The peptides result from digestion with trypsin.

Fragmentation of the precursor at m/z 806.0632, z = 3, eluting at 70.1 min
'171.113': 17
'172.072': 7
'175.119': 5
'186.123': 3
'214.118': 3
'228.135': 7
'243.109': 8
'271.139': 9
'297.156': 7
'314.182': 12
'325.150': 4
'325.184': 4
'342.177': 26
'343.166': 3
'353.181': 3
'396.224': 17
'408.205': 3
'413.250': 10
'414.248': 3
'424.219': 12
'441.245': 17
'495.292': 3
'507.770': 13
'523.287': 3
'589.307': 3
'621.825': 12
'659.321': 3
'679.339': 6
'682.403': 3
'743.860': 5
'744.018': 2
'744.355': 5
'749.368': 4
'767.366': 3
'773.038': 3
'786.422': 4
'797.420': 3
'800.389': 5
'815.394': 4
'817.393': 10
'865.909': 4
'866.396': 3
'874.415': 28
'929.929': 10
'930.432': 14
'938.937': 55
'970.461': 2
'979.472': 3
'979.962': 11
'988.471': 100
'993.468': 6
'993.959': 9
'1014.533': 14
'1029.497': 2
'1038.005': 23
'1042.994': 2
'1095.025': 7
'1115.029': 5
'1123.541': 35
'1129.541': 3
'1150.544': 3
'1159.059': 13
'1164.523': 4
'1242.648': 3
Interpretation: VAGNVVENFEDIDKAPEERER
Match probability: 99%
Molecular formula: C102H162N30O38; Calculated mass: 2415.1666 Da; Matched intensity: 86%; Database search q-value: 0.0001; Neutral mass: 2415.168 Da; Order taken from the database: I12-D13, K14-A15, P16-E17, E18-E20
Annotation: 171.11 b2, 172.07 GN internal, 175.12 y1, 186.12 NV-CO internal, 214.12 NV internal, 228.14 b3, 243.11 AGN internal, 271.14 GNV internal, 314.18 a4, 325.15 b4-NH3, 342.18 b4, 408.21 y6²⁺, 413.25 a5, 424.22 b5-NH3, 441.25 b5, 507.77 y8²⁺, 523.29 b6-NH3, 589.31 y4, 621.83 y10²⁺, 679.34 y11²⁺, 743.86 y12²⁺, 744.36 y12²⁺ iso1, 773.04 y20³⁺, 800.39 prec-NH3³⁺, 815.39 y6, 817.39 y13²⁺, 865.91 y14-NH3²⁺, 874.42 y14²⁺, 929.93 y15-H2O²⁺, 930.43 y15-NH3²⁺, 938.94 y15²⁺, 979.47 y16-H2O²⁺, 979.96 y16-NH3²⁺, 988.47 y16²⁺, 1014.53 y8, 1029.50 y17-NH3²⁺, 1038.01 y17²⁺, 1095.03 y18²⁺, 1115.03 y19-NH3²⁺, 1123.54 y19²⁺, 1150.54 y20-NH3²⁺, 1159.06 y20²⁺, 1242.65 y10